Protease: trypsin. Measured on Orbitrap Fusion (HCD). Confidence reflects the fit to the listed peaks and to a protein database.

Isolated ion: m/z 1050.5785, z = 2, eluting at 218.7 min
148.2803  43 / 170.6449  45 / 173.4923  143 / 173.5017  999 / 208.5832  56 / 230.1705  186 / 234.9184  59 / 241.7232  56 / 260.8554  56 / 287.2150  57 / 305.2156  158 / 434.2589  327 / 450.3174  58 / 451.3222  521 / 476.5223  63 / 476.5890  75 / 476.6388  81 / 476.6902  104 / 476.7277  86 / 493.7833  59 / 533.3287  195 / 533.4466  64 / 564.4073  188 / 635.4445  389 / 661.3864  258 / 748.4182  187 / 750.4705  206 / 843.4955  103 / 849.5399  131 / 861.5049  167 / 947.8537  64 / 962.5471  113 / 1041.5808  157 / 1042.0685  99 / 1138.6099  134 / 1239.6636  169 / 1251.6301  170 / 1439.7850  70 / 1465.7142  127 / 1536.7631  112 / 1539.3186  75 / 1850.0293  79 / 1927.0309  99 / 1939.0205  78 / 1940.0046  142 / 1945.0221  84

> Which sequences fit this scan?
- (+304.21)-Q(+0.98)VQSLTC(+57.02)EVDALK(+304.21) (0.99)

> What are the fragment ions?
451.32 [y1]; 635.44 [y3]; 434.26 [b1]; 661.39 [b3]; 750.47 [y4]; 533.33 [b2]; 564.41 [y2]; 748.42 [b4]; 1251.63 [b8]; 1239.66 [y8]; 861.50 [b5]; 305.22 [tag ion]; 1041.58 [prec-H2O(2+)]; 1138.61 [y7]; 849.54 [y5]; 1465.71 [b10]; 962.55 [b6]; 1536.76 [b11]; 843.50 [b5-H2O]; 1042.07 [prec-NH3(2+)]; 1439.79 [y10]

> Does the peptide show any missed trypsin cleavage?
It has none.